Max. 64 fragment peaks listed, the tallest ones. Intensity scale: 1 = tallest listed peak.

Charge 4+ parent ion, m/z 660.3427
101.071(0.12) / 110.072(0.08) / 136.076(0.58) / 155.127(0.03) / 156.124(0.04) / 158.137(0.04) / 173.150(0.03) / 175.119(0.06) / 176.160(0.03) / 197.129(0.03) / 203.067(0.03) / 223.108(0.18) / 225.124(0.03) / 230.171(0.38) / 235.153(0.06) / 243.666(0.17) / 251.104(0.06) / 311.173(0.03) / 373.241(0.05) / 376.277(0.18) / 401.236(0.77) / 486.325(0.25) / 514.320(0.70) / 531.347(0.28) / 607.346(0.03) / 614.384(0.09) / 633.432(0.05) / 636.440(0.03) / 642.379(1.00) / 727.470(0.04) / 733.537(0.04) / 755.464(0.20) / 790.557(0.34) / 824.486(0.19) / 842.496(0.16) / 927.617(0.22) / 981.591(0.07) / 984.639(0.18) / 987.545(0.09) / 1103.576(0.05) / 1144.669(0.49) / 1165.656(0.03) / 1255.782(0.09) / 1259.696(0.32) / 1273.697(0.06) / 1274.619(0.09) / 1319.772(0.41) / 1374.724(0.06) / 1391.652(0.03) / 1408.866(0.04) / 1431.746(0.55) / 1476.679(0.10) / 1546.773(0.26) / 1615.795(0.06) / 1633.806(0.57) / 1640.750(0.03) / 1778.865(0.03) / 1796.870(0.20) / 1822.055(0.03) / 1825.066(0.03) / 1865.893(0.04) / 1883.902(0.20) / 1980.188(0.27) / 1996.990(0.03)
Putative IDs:
* (+229.16)-GNIQLSYSDGDDC(+57.02)GHGK(+229.16)K(+229.16) (high)
Chemical formula: C103[13C]12H183N28[15N]3O37S
Calculated mass: 2637.3425 Da
Intensity explained: 80%
Bonds covered: 16 of 17
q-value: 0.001
Protein's organism: Homo sapiens
Residues whose order the peaks leave open: G1-N2
Explained peaks: 376.277 = y1 | 733.537 = y2 | 790.557 = y3 | 927.617 = y4 | 984.639 = y5 | 1144.669 = y6 | 1259.696 = y7 | 1374.724 = y8 | 1431.746 = y9 | 1546.773 = y10 | 1633.806 = y11 | 1796.870 = y12 | 1883.902 = y13 | 1996.990 = y14 | 401.236 = b2 | 514.320 = b3 | 642.379 = b4 | 755.464 = b5 | 842.496 = b6 | 1615.795 = y11-H2O | 1778.865 = y12-H2O | 1865.893 = y13-H2O | 824.486 = b6-H2O | 987.545 = b7-H2O | 1476.679 = b12-H2O | 373.241 = a2 | 486.325 = a3 | 614.384 = a4 | 727.470 = a5 | 203.067 = int. SD | 223.108 = int. SY-CO | 251.104 = int. SY | 101.071 = imm(Q) | 110.072 = imm(H) | 136.076 = imm(Y) | 230.171 = tag ion

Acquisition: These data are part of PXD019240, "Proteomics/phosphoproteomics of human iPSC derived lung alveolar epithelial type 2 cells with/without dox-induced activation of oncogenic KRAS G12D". Sampled organism(s): Homo sapiens. Protease for the digest: trypsin. For these measurements the instrument was Q Exactive HF-X. Processing: isotope clusters collapsed and converted to charge 1; other peaks left as measured.